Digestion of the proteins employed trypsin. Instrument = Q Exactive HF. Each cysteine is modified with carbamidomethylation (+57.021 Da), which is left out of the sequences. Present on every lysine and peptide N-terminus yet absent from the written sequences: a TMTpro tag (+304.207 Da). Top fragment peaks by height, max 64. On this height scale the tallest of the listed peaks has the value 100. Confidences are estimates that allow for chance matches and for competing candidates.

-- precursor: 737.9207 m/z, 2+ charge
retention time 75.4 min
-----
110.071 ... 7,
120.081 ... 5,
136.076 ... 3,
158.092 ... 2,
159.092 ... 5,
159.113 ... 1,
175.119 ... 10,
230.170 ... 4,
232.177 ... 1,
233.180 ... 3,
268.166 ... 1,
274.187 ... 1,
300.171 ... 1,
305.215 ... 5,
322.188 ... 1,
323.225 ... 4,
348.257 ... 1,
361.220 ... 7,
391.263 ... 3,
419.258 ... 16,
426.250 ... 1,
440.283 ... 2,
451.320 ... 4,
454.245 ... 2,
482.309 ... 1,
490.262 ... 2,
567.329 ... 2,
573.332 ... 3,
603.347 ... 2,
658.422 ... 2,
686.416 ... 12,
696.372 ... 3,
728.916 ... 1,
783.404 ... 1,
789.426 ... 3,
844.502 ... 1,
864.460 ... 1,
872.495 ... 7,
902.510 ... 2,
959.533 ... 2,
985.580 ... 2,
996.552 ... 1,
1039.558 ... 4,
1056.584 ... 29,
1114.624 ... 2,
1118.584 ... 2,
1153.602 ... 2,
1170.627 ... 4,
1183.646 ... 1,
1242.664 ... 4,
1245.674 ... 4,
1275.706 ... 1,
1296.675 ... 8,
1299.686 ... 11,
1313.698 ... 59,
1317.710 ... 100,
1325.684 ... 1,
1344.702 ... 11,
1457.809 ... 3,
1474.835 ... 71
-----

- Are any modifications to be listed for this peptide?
  Nope.

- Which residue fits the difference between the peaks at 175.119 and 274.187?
  A difference of 99.068 is observed; it matches valine (V), residue mass 99.068.

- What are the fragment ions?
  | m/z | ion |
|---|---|
| 175.119 | y1 +R |
| 274.187 | y2 +V |
| 361.220 | y3 +S |
| 490.262 | y4 +E |
| 603.347 | y5 +L |
| 789.426 | y6 +W |
| 902.510 | y7 +L |
| 959.533 | y8 +G |
| 1056.584 | y9 +P |
| 419.258 | b1 +N |
| 573.332 | b3 +PG |
| 686.416 | b4 +L |
| 872.495 | b5 +W |
| 985.580 | b6 +L |
| 1114.624 | b7 +E |
| 158.092 | y1-NH3 |
| 1039.558 | y9-NH3 |
| 1183.646 | b8-H2O |
| 391.263 | a1 |
| 658.422 | a4 |
| 844.502 | a5 |
| 728.916 | prec-H2O++ |
| 1474.835 | prec |
| 268.166 | int PGL |
| 454.245 | int PGLW |
| 567.329 | int PGLWL |
| 696.372 | int PGLWLE |
| 159.092 | imm(W) |
| 305.215 | tag ion |

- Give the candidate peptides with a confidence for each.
  NPGLWLESVR, probability 0.99

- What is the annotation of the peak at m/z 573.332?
  The peak at m/z 573.332 comes from b3, that is, the first 3 residues (NPG), charge 1+.